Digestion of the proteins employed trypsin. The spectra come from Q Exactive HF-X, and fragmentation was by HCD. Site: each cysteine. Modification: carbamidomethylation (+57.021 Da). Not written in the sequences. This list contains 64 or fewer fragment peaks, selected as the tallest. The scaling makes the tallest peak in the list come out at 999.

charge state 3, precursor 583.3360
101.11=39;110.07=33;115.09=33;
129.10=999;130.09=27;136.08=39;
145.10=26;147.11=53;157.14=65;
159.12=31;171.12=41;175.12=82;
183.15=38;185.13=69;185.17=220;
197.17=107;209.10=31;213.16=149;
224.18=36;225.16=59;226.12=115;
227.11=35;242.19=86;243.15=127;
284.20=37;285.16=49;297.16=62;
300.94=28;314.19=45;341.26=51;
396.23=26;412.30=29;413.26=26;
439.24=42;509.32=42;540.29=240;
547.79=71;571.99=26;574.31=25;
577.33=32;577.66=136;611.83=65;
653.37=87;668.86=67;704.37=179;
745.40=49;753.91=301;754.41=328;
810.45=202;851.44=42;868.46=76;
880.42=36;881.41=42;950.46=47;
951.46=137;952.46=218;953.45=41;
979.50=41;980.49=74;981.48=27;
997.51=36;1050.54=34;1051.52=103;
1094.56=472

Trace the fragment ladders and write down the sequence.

A precursor at m/z 583.3360 with charge 3+ means a neutral mass of 1746.986 Da.

The y ions, taken from the C-terminus, build up from water plus a proton (19.018):
y1 175.12: +156.10 = R
y3 439.24: +264.12 = maybe T + Y; order not shown
y4 540.29: +101.05 = T
y5 653.37: +113.08 = L/I
y6 754.41: +101.04 = T
y7 868.46: +114.05 = N
y8 997.51: +129.05 = E
y9 1094.56: +97.05 = P
The whole peptide (MH+) lies 653.43 above the last y ion, matching unidentified residues

Take a proton (1.007) as the start and read the b series from the N-terminus:
b2 242.19: +241.18 = maybe K + L/I; order not shown
b3 341.26: +99.07 = V
b4 412.30: +71.04 = A

Across the two ladders, b 412.30 to the complement of y 1094.56: 242.14 = maybe E + L/I, or K + N; order not shown

What the steps support is <gap 241.18>VA<gap 242.14>PENTLT<gap 264.12>R; they leave the rest open. L stands for leucine or isoleucine, which have the same mass.

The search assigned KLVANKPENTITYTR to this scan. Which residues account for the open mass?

- KL: calculated 241.179, observed 241.18
- NK: calculated 242.138, observed 242.14
- YT: calculated 264.111, observed 264.12
Calculated mass 1746.963 Da; observed 1746.986 Da.

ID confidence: high
Peak labels:
1094.56	y9
754.41	y6
753.91	y13++
540.29	y4
185.17	int. LV-CO
810.45	y14++
704.37	y12++
213.16	int. LV
577.66	p-NH3+++
243.15	int. NK
653.37	y5
242.19	b2
175.12	y1
868.46	y7
547.79	y9++
668.86	y11++
611.83	y10++
225.16	b2-NH3
341.26	b3
285.16	int. VAN
745.40	y13-NH3++
314.19	int. ANK
851.44	y7-NH3
439.24	y3
509.32	b5-NH3
979.50	y8-H2O
171.12	int. VA
101.11	a1
136.08	imm Y
284.20	int. LVA
224.18	b2-H2O
997.51	y8
227.11	int. PE
577.33	p-H2O+++
209.10	int. PE-H2O
412.30	b4
413.26	int. VANK